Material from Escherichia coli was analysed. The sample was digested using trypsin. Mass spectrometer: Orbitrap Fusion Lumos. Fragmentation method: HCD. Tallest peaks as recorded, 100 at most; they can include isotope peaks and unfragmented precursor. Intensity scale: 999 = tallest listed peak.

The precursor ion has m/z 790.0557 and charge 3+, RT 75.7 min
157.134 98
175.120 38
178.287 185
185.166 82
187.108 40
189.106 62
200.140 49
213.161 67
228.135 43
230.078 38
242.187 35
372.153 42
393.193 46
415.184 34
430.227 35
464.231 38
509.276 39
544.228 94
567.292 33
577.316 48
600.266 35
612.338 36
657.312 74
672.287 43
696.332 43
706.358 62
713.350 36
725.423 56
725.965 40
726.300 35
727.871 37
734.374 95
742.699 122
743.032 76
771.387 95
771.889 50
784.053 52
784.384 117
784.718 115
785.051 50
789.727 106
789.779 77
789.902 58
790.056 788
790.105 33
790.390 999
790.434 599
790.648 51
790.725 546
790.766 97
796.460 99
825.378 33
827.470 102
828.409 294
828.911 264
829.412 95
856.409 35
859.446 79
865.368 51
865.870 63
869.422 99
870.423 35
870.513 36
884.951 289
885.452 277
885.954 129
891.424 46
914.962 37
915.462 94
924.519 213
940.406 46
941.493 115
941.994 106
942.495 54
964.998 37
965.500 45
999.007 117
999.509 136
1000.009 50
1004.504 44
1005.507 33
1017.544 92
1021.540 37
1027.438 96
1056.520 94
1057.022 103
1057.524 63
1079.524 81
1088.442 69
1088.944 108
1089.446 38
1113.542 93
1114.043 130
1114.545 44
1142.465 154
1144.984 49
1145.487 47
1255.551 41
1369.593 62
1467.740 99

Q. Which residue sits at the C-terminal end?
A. Arginine (R).

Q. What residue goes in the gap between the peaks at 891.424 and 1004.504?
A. Subtraction gives 113.080, which matches the residue mass of leucine or isoleucine (L/I) (113.084).

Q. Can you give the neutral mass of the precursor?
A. 2367.145 Da, obtained as 3 × (m/z − 1.00728).

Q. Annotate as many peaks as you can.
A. {"175.120": "y1+", "372.153": "b4+", "600.266": "b6+", "713.350": "b7+", "727.871": "y12++", "742.699": "y19+++", "743.032": "y19+++ isotope", "771.387": "y13++", "771.889": "y13++ isotope", "784.053": "p-H2O+++", "784.384": "p-NH3+++", "784.718": "p-NH3+++ isotope", "785.051": "p-NH3+++ 2nd isotope", "790.056": "p+++", "790.390": "p+++ isotope", "790.725": "p+++ 2nd isotope", "828.409": "y14++", "828.911": "y14++ isotope", "829.412": "y14++ 2nd isotope", "884.951": "y15++", "885.452": "y15++ isotope", "885.954": "y15++ 2nd isotope", "891.424": "y8+", "941.493": "y16++", "941.994": "y16++ isotope", "942.495": "y16++ 2nd isotope", "999.007": "y17++", "999.509": "y17++ isotope", "1000.009": "y17++ 2nd isotope", "1004.504": "y9+", "1005.507": "y9+ isotope", "1056.520": "y18++", "1057.022": "y18++ isotope", "1057.524": "y18++ 2nd isotope", "1113.542": "y19++", "1114.043": "y19++ isotope", "1114.545": "y19++ 2nd isotope"}

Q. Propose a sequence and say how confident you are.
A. {"AANDDLLNSFW(+3.99)LLDSEKGEAR": 0.90}